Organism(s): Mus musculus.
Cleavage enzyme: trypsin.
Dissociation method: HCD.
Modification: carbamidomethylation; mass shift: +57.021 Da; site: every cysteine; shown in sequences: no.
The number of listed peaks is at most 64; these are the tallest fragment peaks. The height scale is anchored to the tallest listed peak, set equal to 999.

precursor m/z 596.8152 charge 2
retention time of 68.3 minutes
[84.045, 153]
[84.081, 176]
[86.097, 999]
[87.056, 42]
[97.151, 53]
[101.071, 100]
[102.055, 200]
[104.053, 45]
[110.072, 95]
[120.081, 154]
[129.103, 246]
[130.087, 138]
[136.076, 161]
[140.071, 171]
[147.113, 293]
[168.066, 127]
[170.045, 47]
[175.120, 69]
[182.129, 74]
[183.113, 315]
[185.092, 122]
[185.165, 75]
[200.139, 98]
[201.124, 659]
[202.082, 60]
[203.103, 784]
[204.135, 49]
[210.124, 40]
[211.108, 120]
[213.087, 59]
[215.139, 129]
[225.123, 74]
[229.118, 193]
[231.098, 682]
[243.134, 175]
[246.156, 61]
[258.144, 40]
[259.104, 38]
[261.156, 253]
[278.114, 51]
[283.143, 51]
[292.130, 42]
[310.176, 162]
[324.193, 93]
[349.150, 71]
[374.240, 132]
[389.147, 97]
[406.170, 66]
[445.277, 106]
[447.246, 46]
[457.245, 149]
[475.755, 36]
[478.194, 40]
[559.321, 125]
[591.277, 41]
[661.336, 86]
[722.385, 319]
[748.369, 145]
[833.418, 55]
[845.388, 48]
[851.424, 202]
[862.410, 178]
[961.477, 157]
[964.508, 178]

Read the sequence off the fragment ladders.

The precursor's neutral mass is 1191.616 Da, given m/z 596.8152 and charge 2+.

y ladder from the C-terminus, baseline water + proton = 19.018:
y1 147.113: +128.095 = K
y2 204.135: +57.022 = G
y3 261.156: +57.021 = G
y4 374.240: +113.084 = L/I
y5 445.277: +71.037 = A
y6 559.321: +114.044 = N
y7 722.385: +163.064 = Y
y8 851.424: +129.039 = E
y9 964.508: +113.084 = L/I
From the final y ion to the whole peptide (MH+): 228.12 = a gap, perhaps D + L/I, or E + V

The steps fix [228.12]LEYNALGGK, where a mass stands for residues that they leave open. I and L are not distinguished.

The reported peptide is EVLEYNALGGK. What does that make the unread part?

The gap of 228.12 is EV, calculated 228.111.
Total: 1191.614 Da calculated, 1191.616 Da from the precursor.

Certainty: 0.99
Fragment assignments: 84.05 [imm E-H2O] | 84.08 [imm K-NH3] | 86.10 [imm L/I] | 87.06 [imm N] | 102.06 [a1] | 129.10 [y1-H2O] | 130.09 [y1-NH3] | 136.08 [imm Y] | 147.11 [y1] | 201.12 [a2] | 204.14 [y2] | 211.11 [b2-H2O] | 215.14 [internal LE-CO] | 225.12 [internal LE-H2O] | 229.12 [b2] | 243.13 [internal LE] | 261.16 [y3] | 278.11 [internal YN] | 324.19 [b3-H2O] | 349.15 [internal YNA] | 374.24 [y4] | 445.28 [y5] | 478.19 [internal EYNA] | 559.32 [y6] | 722.39 [y7] | 833.42 [y8-H2O] | 851.42 [y8] | 964.51 [y9]